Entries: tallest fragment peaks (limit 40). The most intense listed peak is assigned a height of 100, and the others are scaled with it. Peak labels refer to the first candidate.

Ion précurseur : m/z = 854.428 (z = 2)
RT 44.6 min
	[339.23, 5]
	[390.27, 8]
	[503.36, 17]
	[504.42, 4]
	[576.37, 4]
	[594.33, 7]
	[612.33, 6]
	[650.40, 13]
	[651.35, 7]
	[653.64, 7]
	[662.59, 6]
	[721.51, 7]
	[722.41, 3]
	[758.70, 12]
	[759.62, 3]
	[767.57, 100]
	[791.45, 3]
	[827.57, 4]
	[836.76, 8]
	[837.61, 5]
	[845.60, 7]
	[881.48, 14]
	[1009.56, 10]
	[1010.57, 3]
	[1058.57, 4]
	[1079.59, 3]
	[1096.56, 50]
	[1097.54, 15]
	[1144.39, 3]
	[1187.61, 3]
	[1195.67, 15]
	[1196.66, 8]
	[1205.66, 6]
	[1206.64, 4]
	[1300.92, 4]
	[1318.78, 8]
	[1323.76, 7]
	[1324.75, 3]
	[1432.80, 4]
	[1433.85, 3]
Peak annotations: 390.27 y3+, 503.36 y4+, 650.40 y5+, 721.51 y6+, 881.48 y7+, 1009.56 y8+, 1096.56 y9+, 1195.67 y10+, 1323.76 y11+, 662.59 y11++, 767.57 y13++, 612.33 b6+, 827.57 b8+, 1058.57 b10+, 1205.66 b11+, 1318.78 b12+, 1432.80 b13+, 1079.59 y9-NH3+, 758.70 y13-H2O++, 594.33 b6-H2O+, 1187.61 b11-H2O+, 845.60 parent-H2O++, 504.42 y4+ iso1, 651.35 y5+ iso1, 722.41 y6+ iso1, 1010.57 y8+ iso1, 1097.54 y9+ iso1, 1196.66 y10+ iso1, 1206.64 b11+ iso1, 1324.75 y11+ iso1, 1433.85 b13+ iso1
Ranked matches: {"SSPIQVSQC(cam)AFLNTR": "99%"}
Chemical formula: C72H118N22O24S
Calculated mass: 1706.8410 Da
Intensity explained: 90%
Backbone bonds with an ion: 11 of 14
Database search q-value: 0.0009
Observed mass: 1706.841 Da
Stretches of unproven order: P3-I4, T14-R15

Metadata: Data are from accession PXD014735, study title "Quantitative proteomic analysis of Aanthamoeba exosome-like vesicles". This one is from Acanthamoeba castellanii. The sample: strain: ATCC 30010; material: extracellular vesicles from culture supernatant; medium: PYG medium (proteose peptone yeast extract glucose); extract: exosome-like vesicle protein, trypsin digest, desalted. Digestion: trypsin. The peptide ions were fragmented by CID; the mass spectrometer was LTQ Orbitrap. Fragment tolerance: 0.5 m/z.